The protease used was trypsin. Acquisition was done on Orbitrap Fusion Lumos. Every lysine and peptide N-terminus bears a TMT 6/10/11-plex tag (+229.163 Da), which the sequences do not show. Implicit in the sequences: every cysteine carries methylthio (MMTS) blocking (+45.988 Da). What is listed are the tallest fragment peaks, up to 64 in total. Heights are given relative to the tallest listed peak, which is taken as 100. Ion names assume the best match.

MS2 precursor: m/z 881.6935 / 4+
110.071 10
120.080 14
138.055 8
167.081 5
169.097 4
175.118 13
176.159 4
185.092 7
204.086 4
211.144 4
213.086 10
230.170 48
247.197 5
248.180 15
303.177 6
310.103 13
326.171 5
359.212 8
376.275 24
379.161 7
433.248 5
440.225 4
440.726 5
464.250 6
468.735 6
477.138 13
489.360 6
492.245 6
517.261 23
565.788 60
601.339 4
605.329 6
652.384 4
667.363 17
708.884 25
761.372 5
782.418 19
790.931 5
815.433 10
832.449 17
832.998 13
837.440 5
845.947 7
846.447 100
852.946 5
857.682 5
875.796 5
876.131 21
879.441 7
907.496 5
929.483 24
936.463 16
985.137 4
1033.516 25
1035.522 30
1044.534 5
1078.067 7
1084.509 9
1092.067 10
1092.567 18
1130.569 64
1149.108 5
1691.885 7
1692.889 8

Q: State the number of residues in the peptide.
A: A total of 26 residues.

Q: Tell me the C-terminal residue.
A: R = arginine.

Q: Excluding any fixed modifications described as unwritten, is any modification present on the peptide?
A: Yes. Modification(s): phosphorylation on S12.

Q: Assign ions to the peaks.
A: 175.12 (y1 +R), 303.18 (y2 +Q), 667.36 (y5 +VQH), 879.44 (y7 +PD), 440.23 (y7^2), 936.46 (y8 +G), 468.74 (y8^2), 1033.52 (y9 +P), 517.26 (y9^2), 1130.57 (y10 +P), 565.79 (y10^2), 359.21 (b1 +E), 601.34 (b3 +IE), 815.43 (b5 +VD), 708.88 (b8^2 +EKD), 782.42 (b9^2 +F), 1691.89 (b10 +Q), 846.45 (b10^2), 1084.51 (b14^2), 837.44 (b10-H2O^2), 929.48 (b12-H3PO4^2), 1035.52 (b14-H3PO4^2), 1092.07 (b15-H3PO4^2), 185.09 (internal PD-CO), 211.14 (internal IP), 213.09 (internal PD), 326.17 (internal PDL), 477.14 (internal PS[+79.9663]PD), 110.07 (immonium H), 120.08 (immonium F), 230.17 (cleaved tag), 440.73 (y7^2 isotope), 1092.57 (b15-H3PO4^2 isotope), 1692.89 (b10 isotope)

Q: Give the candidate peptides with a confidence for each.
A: EIEVDEKDFQPS[+79.9663]PDLIPPGPDVQHQR, 99%

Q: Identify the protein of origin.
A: Xin actin-binding repeat-containing protein 1 (Xirp1, O70373), residues 321 to 346.

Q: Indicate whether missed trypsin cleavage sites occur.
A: 1, namely after K7.

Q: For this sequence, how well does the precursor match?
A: By calculation the m/z is 881.6932, which means an error of +0.3 ppm.

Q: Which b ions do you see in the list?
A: b1, b3, b5, b8, b9, b10 and b14.